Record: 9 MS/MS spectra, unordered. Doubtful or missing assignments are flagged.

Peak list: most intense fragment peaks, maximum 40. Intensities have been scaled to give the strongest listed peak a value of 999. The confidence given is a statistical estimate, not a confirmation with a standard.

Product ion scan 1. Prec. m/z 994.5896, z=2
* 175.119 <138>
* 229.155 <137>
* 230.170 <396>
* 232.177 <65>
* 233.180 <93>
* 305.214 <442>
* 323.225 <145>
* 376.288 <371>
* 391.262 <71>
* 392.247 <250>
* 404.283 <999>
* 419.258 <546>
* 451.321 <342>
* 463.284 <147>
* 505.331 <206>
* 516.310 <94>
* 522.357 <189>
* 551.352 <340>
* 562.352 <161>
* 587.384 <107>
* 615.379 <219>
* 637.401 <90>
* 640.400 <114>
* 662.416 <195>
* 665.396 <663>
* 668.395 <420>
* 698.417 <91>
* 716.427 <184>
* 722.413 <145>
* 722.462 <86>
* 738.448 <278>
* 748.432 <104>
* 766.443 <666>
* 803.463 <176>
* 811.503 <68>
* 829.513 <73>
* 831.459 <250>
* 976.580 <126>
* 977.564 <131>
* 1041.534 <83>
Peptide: not identified
Precursor neutral mass: 1987.165 Da

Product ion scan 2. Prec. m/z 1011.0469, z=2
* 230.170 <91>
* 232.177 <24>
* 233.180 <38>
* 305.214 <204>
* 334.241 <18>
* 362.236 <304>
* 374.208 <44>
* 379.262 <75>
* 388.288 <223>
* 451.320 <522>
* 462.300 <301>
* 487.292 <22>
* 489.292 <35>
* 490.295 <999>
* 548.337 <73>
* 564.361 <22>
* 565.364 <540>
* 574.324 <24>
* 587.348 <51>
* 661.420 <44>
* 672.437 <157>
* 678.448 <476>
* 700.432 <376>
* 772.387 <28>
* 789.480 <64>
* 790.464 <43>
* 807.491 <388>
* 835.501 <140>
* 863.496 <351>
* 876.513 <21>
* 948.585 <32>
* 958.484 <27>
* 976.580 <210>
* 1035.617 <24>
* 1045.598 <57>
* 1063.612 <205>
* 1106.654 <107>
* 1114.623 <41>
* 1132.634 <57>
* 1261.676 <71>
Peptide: [+304.2071]-GQPLYLSC[+47.9847]ELNK[+304.2071]
Chance of being right: 40%
Runners-up: anything else (prob. 60%)
Precursor neutral mass: 2020.079 Da
Peak annotations:
| m/z | ion |
|---|---|
| 451.320 | y1 |
| 565.364 | y2 |
| 678.448 | y3 |
| 807.491 | y4 |
| 958.484 | y5 |
| 362.236 | b1 |
| 490.295 | b2 |
| 587.348 | b3 |
| 700.432 | b4 |
| 863.496 | b5 |
| 976.580 | b6 |
| 1063.612 | b7 |
| 548.337 | y2-NH3 |
| 661.420 | y3-NH3 |
| 789.480 | y4-H2O |
| 790.464 | y4-NH3 |
| 1045.598 | b7-H2O |
| 334.241 | a1 |
| 462.300 | a2 |
| 672.437 | a4 |
| 835.501 | a5 |
| 948.585 | a6 |
| 1035.617 | a7 |
| 374.208 | PLY internal |
| 487.292 | PLYL internal |
| 574.324 | PLYLS internal |
| 305.214 | cleaved tag |

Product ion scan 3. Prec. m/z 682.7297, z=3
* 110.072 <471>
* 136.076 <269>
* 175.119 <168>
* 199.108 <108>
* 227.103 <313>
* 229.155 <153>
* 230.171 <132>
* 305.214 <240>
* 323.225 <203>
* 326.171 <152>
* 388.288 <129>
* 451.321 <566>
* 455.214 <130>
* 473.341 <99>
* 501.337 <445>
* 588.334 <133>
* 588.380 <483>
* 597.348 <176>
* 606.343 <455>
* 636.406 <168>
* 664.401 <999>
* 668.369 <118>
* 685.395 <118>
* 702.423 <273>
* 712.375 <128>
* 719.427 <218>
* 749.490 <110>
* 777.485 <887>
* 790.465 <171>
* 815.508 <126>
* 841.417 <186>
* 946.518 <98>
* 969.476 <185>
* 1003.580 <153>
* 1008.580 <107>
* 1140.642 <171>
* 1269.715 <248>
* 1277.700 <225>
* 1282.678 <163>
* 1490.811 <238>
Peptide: [TMTpro]-PVYIPEVELNHK[TMTpro]
Chance of being right: 90%
Runners-up: none
Molecular formula: C83[13C]14H154N18[15N]4O25 | Monoisotopic mass: 2045.1807 Da | Precursor mass error: -6.5 ppm | Bonds covered: 8 of 11 | Precursor neutral mass: 2045.167 Da
Peak annotations:
| m/z | ion |
|---|---|
| 451.321 | y1 |
| 588.380 | y2 |
| 702.423 | y3 |
| 815.508 | y4 |
| 1269.715 | y8 |
| 501.337 | b2 |
| 664.401 | b3 |
| 777.485 | b4 |
| 1003.580 | b6 |
| 685.395 | y3-NH3 |
| 473.341 | a2 |
| 636.406 | a3 |
| 749.490 | a4 |
| 199.108 | PE-CO internal |
| 227.103 | PE internal |
| 326.171 | PEV internal |
| 455.214 | PEVE internal |
| 110.072 | imm H |
| 136.076 | imm Y |
| 305.214 | cleaved tag |

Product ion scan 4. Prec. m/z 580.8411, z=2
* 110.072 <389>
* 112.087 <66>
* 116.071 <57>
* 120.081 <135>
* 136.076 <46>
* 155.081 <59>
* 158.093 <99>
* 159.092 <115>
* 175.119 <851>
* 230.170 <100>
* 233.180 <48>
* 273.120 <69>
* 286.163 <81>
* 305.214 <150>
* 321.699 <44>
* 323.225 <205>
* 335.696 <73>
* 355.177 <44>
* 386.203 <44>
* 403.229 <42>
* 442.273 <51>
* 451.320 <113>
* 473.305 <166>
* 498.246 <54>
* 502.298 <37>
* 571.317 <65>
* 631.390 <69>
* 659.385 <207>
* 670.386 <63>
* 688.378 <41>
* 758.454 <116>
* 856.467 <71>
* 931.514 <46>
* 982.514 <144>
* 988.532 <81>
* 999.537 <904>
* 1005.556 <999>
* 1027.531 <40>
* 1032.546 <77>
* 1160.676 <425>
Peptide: [TMTpro]-PAWVLDR
Chance of being right: 95%
Runners-up: none
Molecular formula: C48[13C]7H86N12[15N]2O13 | Monoisotopic mass: 1159.6674 Da | Precursor mass error: +0.2 ppm | Bonds covered: 4 of 6 | Precursor neutral mass: 1159.668 Da
Peak annotations:
| m/z | ion |
|---|---|
| 175.119 | y1 |
| 403.229 | y3 |
| 502.298 | y4 |
| 688.378 | y5 |
| 473.305 | b2 |
| 659.385 | b3 |
| 758.454 | b4 |
| 158.093 | y1-NH3 |
| 273.120 | y2-NH3 |
| 386.203 | y3-NH3 |
| 631.390 | a3 |
| 1160.676 | parent |
| 112.087 | imm R-NH3 |
| 159.092 | imm W |
| 305.214 | cleaved tag |

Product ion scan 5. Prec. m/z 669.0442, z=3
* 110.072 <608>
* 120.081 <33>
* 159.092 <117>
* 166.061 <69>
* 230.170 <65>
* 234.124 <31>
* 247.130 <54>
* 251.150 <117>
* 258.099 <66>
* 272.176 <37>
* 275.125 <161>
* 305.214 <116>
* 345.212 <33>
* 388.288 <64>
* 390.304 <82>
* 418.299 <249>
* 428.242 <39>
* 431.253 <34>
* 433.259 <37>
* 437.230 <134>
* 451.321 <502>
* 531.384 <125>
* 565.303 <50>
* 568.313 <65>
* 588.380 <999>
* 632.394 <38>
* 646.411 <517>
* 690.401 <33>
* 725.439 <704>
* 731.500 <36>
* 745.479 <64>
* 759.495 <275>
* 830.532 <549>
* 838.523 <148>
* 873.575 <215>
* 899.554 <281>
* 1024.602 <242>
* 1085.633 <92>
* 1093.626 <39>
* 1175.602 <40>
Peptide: [+304.2071]-LLDIAC[+47.9847]WIHHK[+304.2071]
Chance of being right: 40%
Runners-up: anything else (prob. 60%)
Precursor neutral mass: 2004.111 Da
Peak annotations:
| m/z | ion |
|---|---|
| 451.321 | y1 |
| 588.380 | y2 |
| 725.439 | y3 |
| 838.523 | y4 |
| 1024.602 | y5 |
| 1175.602 | y6 |
| 418.299 | b1 |
| 531.384 | b2 |
| 646.411 | b3 |
| 759.495 | b4 |
| 830.532 | b5 |
| 390.304 | a1 |
| 731.500 | a4 |
| 247.130 | HH-CO internal |
| 251.150 | IH internal |
| 275.125 | HH internal |
| 437.230 | WIH internal |
| 110.072 | imm H |
| 159.092 | imm W |
| 305.214 | cleaved tag |

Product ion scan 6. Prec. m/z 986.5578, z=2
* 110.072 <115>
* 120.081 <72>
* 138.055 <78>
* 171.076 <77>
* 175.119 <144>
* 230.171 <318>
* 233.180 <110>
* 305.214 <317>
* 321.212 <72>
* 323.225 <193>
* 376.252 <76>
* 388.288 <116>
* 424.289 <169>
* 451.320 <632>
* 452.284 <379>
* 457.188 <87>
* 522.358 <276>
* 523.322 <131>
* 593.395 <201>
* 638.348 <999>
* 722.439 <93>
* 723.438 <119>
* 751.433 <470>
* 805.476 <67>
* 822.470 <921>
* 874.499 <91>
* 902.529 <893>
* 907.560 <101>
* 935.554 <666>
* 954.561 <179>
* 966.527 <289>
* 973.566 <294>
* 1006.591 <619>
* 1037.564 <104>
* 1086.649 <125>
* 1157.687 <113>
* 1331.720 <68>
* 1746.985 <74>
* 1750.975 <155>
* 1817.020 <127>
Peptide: [TMTpro]-FADIALAPM[Oxidation]EAAK[TMTpro]
Chance of being right: 85%
Runners-up: [TMTpro]-FADIALAP[Oxidation]MEAAK[TMTpro] (prob. 10%)
Molecular formula: C77[13C]14H148N16[15N]4O25S | Monoisotopic mass: 1971.0996 Da | Precursor mass error: +0.7 ppm | Bonds covered: 11 of 12 | Precursor neutral mass: 1971.101 Da
Peak annotations for the leading candidate:
| m/z | ion |
|---|---|
| 451.320 | y1 |
| 522.358 | y2 |
| 593.395 | y3 |
| 722.439 | y4 |
| 966.527 | y6 |
| 1037.564 | y7 |
| 452.284 | b1 |
| 523.322 | b2 |
| 638.348 | b3 |
| 751.433 | b4 |
| 822.470 | b5 |
| 935.554 | b6 |
| 1006.591 | b7 |
| 805.476 | y5-CH4SO |
| 902.529 | y6-CH4SO |
| 973.566 | y7-CH4SO |
| 1086.649 | y8-CH4SO |
| 1157.687 | y9-CH4SO |
| 424.289 | a1 |
| 723.438 | a4 |
| 907.560 | a6 |
| 954.561 | parent-CH4SO++ |
| 120.081 | imm F |
| 305.214 | cleaved tag |

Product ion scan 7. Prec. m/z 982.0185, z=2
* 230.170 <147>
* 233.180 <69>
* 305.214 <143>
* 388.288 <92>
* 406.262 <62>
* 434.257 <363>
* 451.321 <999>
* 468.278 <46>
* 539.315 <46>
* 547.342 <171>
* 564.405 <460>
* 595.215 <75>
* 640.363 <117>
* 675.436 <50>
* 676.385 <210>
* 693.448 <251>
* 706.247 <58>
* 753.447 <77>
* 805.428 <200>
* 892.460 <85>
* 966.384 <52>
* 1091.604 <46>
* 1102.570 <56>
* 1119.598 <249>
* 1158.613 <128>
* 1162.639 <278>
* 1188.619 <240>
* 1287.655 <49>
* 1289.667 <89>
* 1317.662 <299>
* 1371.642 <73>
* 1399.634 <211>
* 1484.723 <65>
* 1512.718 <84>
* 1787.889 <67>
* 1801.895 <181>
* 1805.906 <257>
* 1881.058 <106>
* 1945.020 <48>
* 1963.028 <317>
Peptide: [+304.2071]-EIEESARC[+47.9847]EIK[+304.2071]
Chance of being right: 40%
Runners-up: anything else (prob. 60%)
Precursor neutral mass: 1962.022 Da
Peak annotations:
| m/z | ion |
|---|---|
| 451.321 | y1 |
| 564.405 | y2 |
| 693.448 | y3 |
| 1158.613 | y7 |
| 1287.655 | y8 |
| 434.257 | b1 |
| 547.342 | b2 |
| 676.385 | b3 |
| 805.428 | b4 |
| 892.460 | b5 |
| 1119.598 | b7 |
| 1399.634 | b9 |
| 1512.718 | b10 |
| 675.436 | y3-H2O |
| 1102.570 | b7-NH3 |
| 406.262 | a1 |
| 1091.604 | a7 |
| 1371.642 | a9 |
| 1484.723 | a10 |
| 1963.028 | parent |
| 305.214 | cleaved tag |

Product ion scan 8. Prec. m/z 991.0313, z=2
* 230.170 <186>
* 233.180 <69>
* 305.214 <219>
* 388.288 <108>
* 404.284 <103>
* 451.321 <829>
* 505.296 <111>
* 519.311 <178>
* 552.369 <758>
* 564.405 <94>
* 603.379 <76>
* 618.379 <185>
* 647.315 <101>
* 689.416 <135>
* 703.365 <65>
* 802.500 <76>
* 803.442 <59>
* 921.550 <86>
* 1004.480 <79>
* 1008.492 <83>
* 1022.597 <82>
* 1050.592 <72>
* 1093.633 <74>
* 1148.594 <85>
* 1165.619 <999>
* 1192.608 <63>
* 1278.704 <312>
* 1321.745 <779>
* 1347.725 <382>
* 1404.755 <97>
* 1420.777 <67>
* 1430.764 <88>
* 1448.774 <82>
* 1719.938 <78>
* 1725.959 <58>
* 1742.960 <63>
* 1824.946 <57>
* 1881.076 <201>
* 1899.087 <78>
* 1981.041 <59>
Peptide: [+304.2071]-VDVFREDLC[+47.9847]TK[+304.2071]
Chance of being right: 40%
Runners-up: anything else (prob. 60%)
Precursor neutral mass: 1980.048 Da
Peak annotations:
| m/z | ion |
|---|---|
| 451.321 | y1 |
| 552.369 | y2 |
| 703.365 | y3 |
| 404.284 | b1 |
| 519.311 | b2 |
| 618.379 | b3 |
| 921.550 | b5 |
| 1050.592 | b6 |
| 1165.619 | b7 |
| 1278.704 | b8 |
| 1148.594 | b7-NH3 |
| 1022.597 | a6 |
| 305.214 | cleaved tag |

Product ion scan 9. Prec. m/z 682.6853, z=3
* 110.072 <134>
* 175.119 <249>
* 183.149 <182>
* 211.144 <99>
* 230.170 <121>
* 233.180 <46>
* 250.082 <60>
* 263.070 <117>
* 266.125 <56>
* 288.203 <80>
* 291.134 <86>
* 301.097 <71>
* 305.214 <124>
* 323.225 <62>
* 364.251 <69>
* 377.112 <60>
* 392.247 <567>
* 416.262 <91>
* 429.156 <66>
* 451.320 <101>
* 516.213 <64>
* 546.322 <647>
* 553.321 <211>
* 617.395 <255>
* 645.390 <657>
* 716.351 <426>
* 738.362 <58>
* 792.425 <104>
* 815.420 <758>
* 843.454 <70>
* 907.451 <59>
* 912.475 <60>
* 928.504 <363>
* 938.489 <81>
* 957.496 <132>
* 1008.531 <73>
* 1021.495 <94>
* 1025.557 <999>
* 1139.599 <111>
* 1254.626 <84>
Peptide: [TMTpro]-SPGVM[Oxidation]DNPLVM[Dioxidation]HQLR
Chance of being right: 90%
Runners-up: none
Molecular formula: C80[13C]7H145N23[15N]2O27S2 | Monoisotopic mass: 2045.0359 Da | Precursor mass error: -0.9 ppm | Bonds covered: 13 of 14 | Precursor neutral mass: 2045.034 Da
Peak annotations:
| m/z | ion |
|---|---|
| 175.119 | y1 |
| 288.203 | y2 |
| 416.262 | y3 |
| 553.321 | y4 |
| 716.351 | y5 |
| 815.420 | y6 |
| 928.504 | y7 |
| 1025.557 | y8 |
| 1139.599 | y9 |
| 1254.626 | y10 |
| 392.247 | b1 |
| 546.322 | b3 |
| 645.390 | b4 |
| 792.425 | b5 |
| 907.451 | b6 |
| 1021.495 | b7 |
| 1008.531 | y8-NH3 |
| 843.454 | b6-CH4SO |
| 957.496 | b7-CH4SO |
| 364.251 | a1 |
| 617.395 | a4 |
| 183.149 | PL-CO internal |
| 211.144 | PL internal |
| 263.070 | M[Oxidation]D internal |
| 266.125 | HQ internal |
| 301.097 | M[Dioxidation]H internal |
| 377.112 | M[Oxidation]DN internal |
| 429.156 | M[Dioxidation]HQ internal |
| 516.213 | PGVM[Oxidation]D internal |
| 738.362 | PLVM[Dioxidation]HQ internal |
| 110.072 | imm H |
| 305.214 | cleaved tag |

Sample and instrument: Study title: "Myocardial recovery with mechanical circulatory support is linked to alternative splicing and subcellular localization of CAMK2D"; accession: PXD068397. The sample derives from Homo sapiens. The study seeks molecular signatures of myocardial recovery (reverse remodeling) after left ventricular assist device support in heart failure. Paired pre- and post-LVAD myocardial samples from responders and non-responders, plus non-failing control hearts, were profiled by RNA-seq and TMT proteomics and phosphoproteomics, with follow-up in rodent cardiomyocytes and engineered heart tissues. Enzyme used for proteolysis: trypsin. MS used: Q Exactive HF-X. Processing: isotope clusters collapsed and converted to charge 1; other peaks left as measured.